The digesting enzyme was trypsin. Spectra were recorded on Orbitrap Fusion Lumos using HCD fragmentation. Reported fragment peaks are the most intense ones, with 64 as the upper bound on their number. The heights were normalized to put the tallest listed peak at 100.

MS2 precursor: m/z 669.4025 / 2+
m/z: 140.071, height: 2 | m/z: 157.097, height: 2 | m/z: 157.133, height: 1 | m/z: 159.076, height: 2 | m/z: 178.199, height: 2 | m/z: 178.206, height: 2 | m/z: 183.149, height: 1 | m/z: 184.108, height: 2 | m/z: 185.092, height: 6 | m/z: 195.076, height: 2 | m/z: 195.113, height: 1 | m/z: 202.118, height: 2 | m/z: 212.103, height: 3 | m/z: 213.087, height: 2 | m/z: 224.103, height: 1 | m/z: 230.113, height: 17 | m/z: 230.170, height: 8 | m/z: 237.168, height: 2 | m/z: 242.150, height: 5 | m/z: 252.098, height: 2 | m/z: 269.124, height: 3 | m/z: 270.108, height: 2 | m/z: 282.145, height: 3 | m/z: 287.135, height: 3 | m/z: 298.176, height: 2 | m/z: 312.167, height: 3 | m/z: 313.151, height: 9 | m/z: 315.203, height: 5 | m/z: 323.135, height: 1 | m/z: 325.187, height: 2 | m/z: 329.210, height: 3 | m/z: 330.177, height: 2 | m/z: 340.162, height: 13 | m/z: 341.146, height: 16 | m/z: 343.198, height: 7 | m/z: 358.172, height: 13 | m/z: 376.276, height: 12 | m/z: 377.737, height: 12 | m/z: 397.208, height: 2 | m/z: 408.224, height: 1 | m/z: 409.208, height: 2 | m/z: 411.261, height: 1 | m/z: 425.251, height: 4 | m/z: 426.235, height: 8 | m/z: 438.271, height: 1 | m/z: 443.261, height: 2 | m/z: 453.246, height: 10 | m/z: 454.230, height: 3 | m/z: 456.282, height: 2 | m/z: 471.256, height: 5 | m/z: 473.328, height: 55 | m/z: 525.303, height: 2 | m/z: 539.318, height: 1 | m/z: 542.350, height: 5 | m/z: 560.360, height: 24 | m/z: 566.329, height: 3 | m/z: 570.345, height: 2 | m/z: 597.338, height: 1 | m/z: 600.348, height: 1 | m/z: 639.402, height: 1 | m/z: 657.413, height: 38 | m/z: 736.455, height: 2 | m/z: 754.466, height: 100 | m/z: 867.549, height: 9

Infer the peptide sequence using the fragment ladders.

With a charge of 2+, the precursor at m/z 669.4025 amounts to 1336.790 Da as a neutral molecule.

y ladder, starting at 19.018 for water plus a proton, read from the C-terminus:
y1 376.276: +357.258 = K(+229.16)
y2 473.328: +97.052 = P
y3 560.360: +87.032 = S
y4 657.413: +97.053 = P
y5 754.466: +97.053 = P
y6 867.549: +113.083 = L/I
Gap between the last y ion and the whole peptide (MH+): 470.25 = a gap (residues unknown)

b-ion series, N-terminus onward, starting at 1.007 (a proton):
b2 230.113: +229.106 = a gap that may be Q + T (this step gives no order)
b3 287.135: +57.022 = G
b4 358.172: +71.037 = A
b5 471.256: +113.084 = L/I

Partial sequence: {229.106}GALLPPSPK[+229.1629]. L is written for L/I.

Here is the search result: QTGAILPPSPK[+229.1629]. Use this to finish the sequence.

229.106 = QT (calculated 229.106)
Calculated mass 1336.792 Da; observed 1336.790 Da.

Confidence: 99%
Marked peaks: int(PS-CO) 157.097; int(TG) 159.076; int(PS) 185.092; int(PP) 195.113; a2 202.118; b2-H2O 212.103; b2-NH3 213.087; b2 230.113; tag ion 230.170; int(GAI) 242.150; b3-H2O 269.124; b3-NH3 270.108; int(PPS) 282.145; b3 287.135; a4 330.177; b4-H2O 340.162; b4-NH3 341.146; int(TGAI) 343.198; b4 358.172; y1 376.276; y5 2+ 377.737; a5 443.261; b5-H2O 453.246; b5-NH3 454.230; b5 471.256; y2 473.328; y3-H2O 542.350; y3 560.360; b6-H2O 566.329; y4-H2O 639.402; y4 657.413; y5-H2O 736.455; y5 754.466; y6 867.549